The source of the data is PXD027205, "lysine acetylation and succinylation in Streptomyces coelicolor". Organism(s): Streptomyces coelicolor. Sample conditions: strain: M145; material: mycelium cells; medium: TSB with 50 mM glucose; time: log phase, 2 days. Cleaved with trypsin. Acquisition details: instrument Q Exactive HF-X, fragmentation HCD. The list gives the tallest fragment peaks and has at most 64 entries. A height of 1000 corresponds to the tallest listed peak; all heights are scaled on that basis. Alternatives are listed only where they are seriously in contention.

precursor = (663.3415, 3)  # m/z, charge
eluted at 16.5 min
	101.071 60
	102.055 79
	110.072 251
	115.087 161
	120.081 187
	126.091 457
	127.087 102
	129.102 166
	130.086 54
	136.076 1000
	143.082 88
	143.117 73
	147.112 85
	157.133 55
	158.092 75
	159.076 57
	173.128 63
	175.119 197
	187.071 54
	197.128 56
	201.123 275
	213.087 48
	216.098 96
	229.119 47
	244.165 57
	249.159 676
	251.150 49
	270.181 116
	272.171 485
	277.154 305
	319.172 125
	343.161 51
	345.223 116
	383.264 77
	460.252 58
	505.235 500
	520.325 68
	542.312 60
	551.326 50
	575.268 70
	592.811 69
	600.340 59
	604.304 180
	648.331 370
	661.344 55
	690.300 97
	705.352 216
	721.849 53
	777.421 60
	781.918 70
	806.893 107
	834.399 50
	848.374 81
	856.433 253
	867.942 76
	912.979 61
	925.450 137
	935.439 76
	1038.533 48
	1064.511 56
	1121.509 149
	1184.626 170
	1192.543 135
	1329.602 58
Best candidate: YLVK(ac)LHAGETETVGESGR (prob. 99%)
Mods: acetylation on K4; Monoisotopic mass: 1987.0011 Da; Explained intensity: 64%; Protein: DNA-directed RNA polymerase subunit beta (rpoB, Q9L0L0); Position in protein: 330-347; Organism: Streptomyces coelicolor; Observed mass: 1987.003 Da
Peak labels: 136.076 = immonium Y, 249.159 = a2+, 505.235 = y5+, 126.091 = immonium K(ac)-NH3, 277.154 = b2+, 201.123 = internal TV, 856.433 = y16++, 110.072 = immonium H, 705.352 = y7+, 175.119 = y1+, 604.304 = y6+, 1121.509 = y11+, 1192.543 = y12+, 319.172 = y3+, 270.181 = internal VK(ac), 806.893 = y15++, 216.098 = y4-NH3++, 102.055 = immonium E, 383.264 = internal LVK(ac), 935.439 = y9+, 158.092 = y1-NH3+, 143.117 = immonium K(ac), 520.325 = internal VK(ac)LH, 173.128 = internal TV-CO, 912.979 = y17++, 1329.602 = y13+, 159.076 = internal GE-CO, 187.071 = internal GE, 721.849 = y14++, 834.399 = y8+, 251.150 = internal LH